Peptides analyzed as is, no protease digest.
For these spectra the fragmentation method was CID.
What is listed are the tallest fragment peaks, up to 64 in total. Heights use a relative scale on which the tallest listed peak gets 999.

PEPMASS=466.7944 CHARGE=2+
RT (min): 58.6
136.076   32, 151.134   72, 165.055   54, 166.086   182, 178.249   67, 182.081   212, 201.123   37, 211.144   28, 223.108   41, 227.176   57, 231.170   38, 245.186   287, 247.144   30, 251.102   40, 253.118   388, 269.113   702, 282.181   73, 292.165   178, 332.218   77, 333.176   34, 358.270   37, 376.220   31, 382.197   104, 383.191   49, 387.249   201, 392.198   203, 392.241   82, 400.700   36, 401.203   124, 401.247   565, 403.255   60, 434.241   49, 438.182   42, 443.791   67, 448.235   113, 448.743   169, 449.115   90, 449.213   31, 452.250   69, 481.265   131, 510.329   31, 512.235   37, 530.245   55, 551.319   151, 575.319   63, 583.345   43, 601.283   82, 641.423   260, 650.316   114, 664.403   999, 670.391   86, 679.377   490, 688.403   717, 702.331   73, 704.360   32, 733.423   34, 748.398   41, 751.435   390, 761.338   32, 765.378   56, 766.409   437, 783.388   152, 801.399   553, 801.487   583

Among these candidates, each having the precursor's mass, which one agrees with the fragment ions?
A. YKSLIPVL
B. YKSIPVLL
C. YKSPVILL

C, YKSPVILL. Tally of matched b and y ions: 5 for A, 6 for B and 8 for C.

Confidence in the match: 0.95
Peaks accounted for: 136.076 -> imm. Y; 227.176 -> y2-H2O; 245.186 -> y2; 292.165 -> b2; 358.270 -> y3; 392.241 -> b7-H2O 2+; 401.247 -> b7 2+; 575.319 -> b5; 641.423 -> y6; 670.391 -> b6-H2O; 688.403 -> b6; 801.487 -> b7
Apparently also in the isolation window: IPAPGSGVSF, 2+, precursor 466.25. Ions: 166.086 -> y1; 211.144 -> b2; 253.118 -> y2; 282.181 -> b3; 650.316 -> y7; 679.377 -> b8; 766.409 -> b9